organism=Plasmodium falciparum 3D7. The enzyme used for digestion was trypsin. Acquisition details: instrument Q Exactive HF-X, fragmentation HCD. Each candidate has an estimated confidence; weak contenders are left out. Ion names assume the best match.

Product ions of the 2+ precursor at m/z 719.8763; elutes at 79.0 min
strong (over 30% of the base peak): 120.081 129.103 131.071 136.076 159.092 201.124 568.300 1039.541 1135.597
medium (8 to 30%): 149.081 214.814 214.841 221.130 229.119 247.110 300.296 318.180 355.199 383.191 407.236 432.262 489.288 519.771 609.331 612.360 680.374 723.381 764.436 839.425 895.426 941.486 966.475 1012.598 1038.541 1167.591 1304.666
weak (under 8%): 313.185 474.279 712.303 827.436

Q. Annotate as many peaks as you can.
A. 568.300 y10^2 | 120.081 imm(F) | 1135.597 y10 | 1039.541 y9 13C | 1038.541 y9 | 519.771 y9^2 | 680.374 y6 | 609.331 y5 | 941.486 y8 | 827.436 y7

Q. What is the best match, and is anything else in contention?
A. FGVPPNFASFSIR (99%)

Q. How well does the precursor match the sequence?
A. The m/z calculates to 719.8775, so the error is -1.7 ppm.

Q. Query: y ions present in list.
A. y5, y6, y7, y8, y9 and y10.

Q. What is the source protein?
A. V-type proton ATPase subunit C (PF3D7_0106100, Q8I280), residues 322 to 334.

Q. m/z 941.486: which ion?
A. At m/z 941.486 the ion is y8, which denotes the last 8 residues (NFASFSIR), charge 1+.